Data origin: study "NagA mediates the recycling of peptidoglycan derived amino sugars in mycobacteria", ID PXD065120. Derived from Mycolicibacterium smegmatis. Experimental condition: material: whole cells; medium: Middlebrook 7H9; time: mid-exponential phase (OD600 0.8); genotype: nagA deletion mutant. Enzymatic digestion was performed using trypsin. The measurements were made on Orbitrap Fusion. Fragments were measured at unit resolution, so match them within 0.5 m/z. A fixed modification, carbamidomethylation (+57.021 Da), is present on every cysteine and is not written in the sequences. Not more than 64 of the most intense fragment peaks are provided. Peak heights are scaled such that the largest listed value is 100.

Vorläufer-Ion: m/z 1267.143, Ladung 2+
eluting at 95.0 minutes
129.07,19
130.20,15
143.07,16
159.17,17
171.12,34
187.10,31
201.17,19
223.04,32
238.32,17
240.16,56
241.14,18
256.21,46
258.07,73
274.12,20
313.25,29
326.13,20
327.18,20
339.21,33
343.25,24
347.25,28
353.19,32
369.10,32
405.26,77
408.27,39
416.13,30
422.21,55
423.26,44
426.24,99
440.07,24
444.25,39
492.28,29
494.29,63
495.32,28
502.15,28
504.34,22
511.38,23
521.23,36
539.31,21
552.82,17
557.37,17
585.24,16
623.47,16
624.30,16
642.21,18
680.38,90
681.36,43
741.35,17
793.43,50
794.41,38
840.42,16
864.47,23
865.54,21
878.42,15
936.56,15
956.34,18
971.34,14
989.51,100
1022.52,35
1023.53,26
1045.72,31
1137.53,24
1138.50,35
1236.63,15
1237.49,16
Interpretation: GISVSLPSAGGASGGVVDSAALGEFAEK (0.99)
Modifications: none | Formula: C109H177N29O40 | Calculated monoisotopic mass: 2532.2708 Da | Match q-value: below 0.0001 | Protein: Fatty acid synthase (MSMEI_4637, I7GCU8) | Observed mass: 2532.271 Da | Residues the ladder does not order: G1-I2, V4-S5, P7-S8, A9-V16, S19-A20, G23-E24, A26-K28
Peak identities:
- y1-H2O, 129.07
- a2, 143.07
- b2, 171.12
- b3-H2O, 240.16
- b3, 258.07
- b4-H2O, 339.21
- y3, 347.25
- b5-H2O, 426.24
- b5, 444.25
- y4, 494.29
- y4 13C, 495.32
- b6-H2O, 539.31
- b6, 557.37
- y6, 680.38
- y6 13C, 681.36
- b8, 741.35
- y7, 793.43
- y8, 864.47
- y10, 1022.52
- y10 13C, 1023.53
- y23²⁺, 1045.72
- y11, 1137.53
- y25²⁺, 1138.50
- y12, 1236.63